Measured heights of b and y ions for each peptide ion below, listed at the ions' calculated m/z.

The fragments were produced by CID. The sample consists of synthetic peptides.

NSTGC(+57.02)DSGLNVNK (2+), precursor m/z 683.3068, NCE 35
ion at 582.77, 999 y(11)++
ion at 1063.48, 842 y(10)
ion at 474.27, 538 y(4)
ion at 1164.53, 394 y(11)
ion at 731.40, 355 y(7)
ion at 1006.39, 347 b(10)
ion at 1006.46, 347 y(9)
ion at 1105.46, 320 b(11)
ion at 261.16, 311 y(2)
ion at 846.43, 298 y(8)
ion at 644.37, 263 y(6)
ion at 626.29, 258 y(12)++
ion at 360.15, 194 b(4)
ion at 360.22, 194 y(3)
ion at 635.21, 190 b(6)
ion at 892.35, 187 b(9)
ion at 1219.50, 132 b(12)
ion at 587.35, 88 y(5)
ion at 202.08, 67 b(2)
ion at 722.24, 55 b(7)
ion at 520.18, 42 b(5)
ion at 532.25, 36 y(10)++
ion at 303.13, 34 b(3)
ion at 779.26, 19 b(8)

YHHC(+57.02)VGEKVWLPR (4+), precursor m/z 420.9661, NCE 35
ion at 506.60, 999 y(12)+++
ion at 492.78, 639 y(8)++
ion at 460.91, 411 y(11)+++
ion at 571.34, 370 y(4)
ion at 272.17, 295 y(2)
ion at 385.26, 229 y(3)
ion at 542.32, 219 y(9)++
ion at 335.71, 215 y(5)++
ion at 286.17, 179 y(4)++
ion at 438.19, 170 b(3)
ion at 301.13, 158 b(2)
ion at 622.33, 148 y(10)++
ion at 370.84, 133 b(9)+++
ion at 349.15, 125 b(5)++
ion at 670.40, 95 y(5)
ion at 555.76, 83 b(9)++
ion at 399.75, 82 y(6)++
ion at 598.22, 63 b(4)
ion at 470.56, 61 b(11)+++
ion at 299.61, 61 b(4)++
ion at 415.23, 55 y(10)+++
ion at 883.35, 53 b(7)
ion at 361.88, 52 y(9)+++
ion at 432.87, 42 b(10)+++
ion at 648.80, 41 b(10)++
ion at 442.18, 35 b(7)++
ion at 219.60, 35 b(3)++
ion at 175.12, 32 y(1)
ion at 464.27, 32 y(7)++
ion at 377.66, 29 b(6)++
ion at 697.29, 22 b(5)
ion at 690.86, 17 y(11)++
ion at 705.34, 16 b(11)++
ion at 233.10, 11 b(5)+++
ion at 337.82, 10 b(8)+++
ion at 754.31, 8 b(6)
ion at 798.50, 7 y(6)
ion at 200.08, 7 b(4)+++
ion at 193.13, 6 y(3)++
ion at 295.12, 5 b(7)+++
ion at 984.56, 3 y(8)
ion at 927.54, 3 y(7)
ion at 252.11, 1 b(6)+++
ion at 1011.45, 1 b(8)
ion at 1110.51, 1 b(9)

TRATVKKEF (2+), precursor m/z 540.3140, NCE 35
ion at 457.77, 999 b(8)++
ion at 657.40, 858 b(6)
ion at 423.22, 265 y(3)
ion at 393.25, 253 b(7)++
ion at 785.50, 227 b(7)
ion at 529.31, 145 b(5)
ion at 430.24, 56 b(4)
ion at 258.16, 54 b(2)
ion at 822.47, 31 y(7)
ion at 166.09, 25 y(1)
ion at 489.79, 22 y(8)++
ion at 295.13, 22 y(2)
ion at 551.32, 20 y(4)
ion at 276.16, 20 y(4)++

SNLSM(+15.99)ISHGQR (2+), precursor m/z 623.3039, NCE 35
ion at 584.29, 999 y(5)
ion at 497.26, 526 y(4)
ion at 360.20, 487 y(3)
ion at 522.77, 484 y(9)++
ion at 931.44, 478 y(8)
ion at 697.37, 453 y(6)
ion at 466.22, 318 y(8)++
ion at 844.41, 233 y(7)
ion at 886.41, 212 b(8)
ion at 662.32, 172 b(6)
ion at 1071.49, 167 b(10)
ion at 202.08, 165 b(2)
ion at 579.79, 134 y(10)++
ion at 315.17, 117 b(3)
ion at 549.23, 106 b(5)
ion at 422.71, 95 y(7)++
ion at 749.35, 90 b(7)
ion at 303.18, 75 y(2)
ion at 1044.53, 65 y(9)
ion at 536.25, 61 b(10)++
ion at 349.19, 61 y(6)++
ion at 943.43, 60 b(9)
ion at 402.20, 57 b(4)
ion at 472.22, 23 b(9)++
ion at 175.12, 4 y(1)

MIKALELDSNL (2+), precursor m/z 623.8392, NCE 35
ion at 557.35, 999 b(5)
ion at 558.29, 955 b(10)++
ion at 558.32, 955 y(10)++
ion at 799.47, 953 b(7)
ion at 1002.55, 613 y(9)
ion at 686.39, 577 b(6)
ion at 690.33, 509 y(6)
ion at 914.50, 494 b(8)
ion at 561.29, 431 y(5)
ion at 874.45, 327 y(8)
ion at 448.20, 322 y(4)
ion at 1001.53, 268 b(9)
ion at 1115.58, 188 b(10)
ion at 1115.63, 188 y(10)
ion at 333.18, 152 y(3)
ion at 501.27, 145 b(9)++
ion at 501.78, 145 y(9)++
ion at 246.14, 125 y(2)
ion at 245.13, 120 b(2)
ion at 803.41, 116 y(7)
ion at 444.26, 91 b(4)
ion at 457.75, 70 b(8)++
ion at 373.23, 67 b(3)
ion at 279.18, 17 b(5)++
ion at 400.24, 9 b(7)++

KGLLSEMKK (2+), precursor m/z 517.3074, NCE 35
ion at 887.50, 999 b(8)
ion at 905.51, 826 y(8)
ion at 759.41, 344 b(7)
ion at 499.32, 334 b(5)
ion at 628.37, 260 b(6)
ion at 453.26, 240 y(8)++
ion at 406.25, 229 y(3)
ion at 622.32, 201 y(5)
ion at 735.41, 161 y(6)
ion at 412.29, 133 b(4)
ion at 848.49, 115 y(7)
ion at 275.21, 41 y(2)
ion at 299.21, 38 b(3)
ion at 444.25, 37 b(8)++
ion at 424.75, 30 y(7)++
ion at 535.29, 29 y(4)
ion at 147.11, 29 y(1)
ion at 186.12, 20 b(2)
ion at 368.21, 15 y(6)++
ion at 268.15, 7 y(4)++
ion at 380.21, 1 b(7)++

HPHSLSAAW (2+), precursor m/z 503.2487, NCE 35
ion at 801.40, 999 b(8)
ion at 401.20, 598 b(8)++
ion at 205.10, 347 y(1)
ion at 771.38, 232 y(7)
ion at 730.36, 225 b(7)
ion at 235.12, 203 b(2)
ion at 276.13, 137 y(2)
ion at 365.69, 109 b(7)++
ion at 572.29, 53 b(5)
ion at 659.33, 50 b(6)
ion at 868.43, 46 y(8)
ion at 434.20, 46 y(4)
ion at 347.17, 20 y(3)
ion at 459.21, 16 b(4)
ion at 372.18, 14 b(3)
ion at 634.32, 12 y(6)
ion at 547.29, 9 y(5)
ion at 230.11, 8 b(4)++
ion at 330.17, 5 b(6)++
ion at 286.65, 2 b(5)++
ion at 386.19, 1 y(7)++

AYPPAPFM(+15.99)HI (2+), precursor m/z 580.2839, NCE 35
ion at 463.23, 999 y(8)++
ion at 925.46, 23 y(8)
ion at 828.41, 19 y(7)
ion at 514.74, 12 b(9)++
ion at 235.11, 9 b(2)
ion at 500.25, 9 b(5)
ion at 660.32, 9 y(5)
ion at 332.16, 5 b(3)
ion at 563.26, 4 y(4)
ion at 544.77, 2 y(9)++
ion at 731.35, 1 y(6)
ion at 429.21, 1 b(4)
ion at 414.71, 1 y(7)++
ion at 416.20, 1 y(3)
ion at 269.16, 1 y(2)
ion at 366.18, 1 y(6)++
ion at 1028.47, 1 b(9)
ion at 891.41, 1 b(8)
ion at 597.30, 1 b(6)
ion at 744.37, 1 b(7)

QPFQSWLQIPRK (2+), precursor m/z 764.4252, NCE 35
ion at 754.49, 999 y(6)
ion at 691.37, 737 b(11)++
ion at 700.40, 572 y(11)++
ion at 400.27, 497 y(3)
ion at 641.41, 250 y(5)
ion at 513.35, 208 y(4)
ion at 651.87, 185 y(10)++
ion at 1027.60, 146 y(8)
ion at 940.57, 104 y(7)
ion at 887.44, 91 b(7)
ion at 1128.58, 74 b(9)
ion at 1381.74, 70 b(11)
ion at 1015.50, 66 b(8)
ion at 1155.66, 65 y(9)
ion at 501.25, 56 b(4)
ion at 514.31, 55 y(8)++
ion at 1399.78, 44 y(11)
ion at 588.28, 44 b(5)
ion at 1302.73, 42 y(10)
ion at 303.21, 42 y(2)
ion at 578.34, 40 y(9)++
ion at 373.19, 38 b(3)
ion at 1225.64, 27 b(10)
ion at 226.12, 16 b(2)
ion at 774.36, 15 b(6)

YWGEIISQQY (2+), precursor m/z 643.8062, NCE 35
ion at 762.38, 999 b(6)
ion at 525.23, 989 y(4)
ion at 310.14, 191 y(2)
ion at 1105.53, 138 b(9)
ion at 536.21, 118 b(4)
ion at 751.40, 114 y(6)
ion at 977.47, 98 b(8)
ion at 849.41, 58 b(7)
ion at 649.30, 51 b(5)
ion at 438.20, 45 y(3)
ion at 350.15, 30 b(2)
ion at 407.17, 25 b(3)
ion at 182.08, 12 y(1)
ion at 880.44, 11 y(7)
ion at 937.46, 8 y(8)
ion at 1123.54, 4 y(9)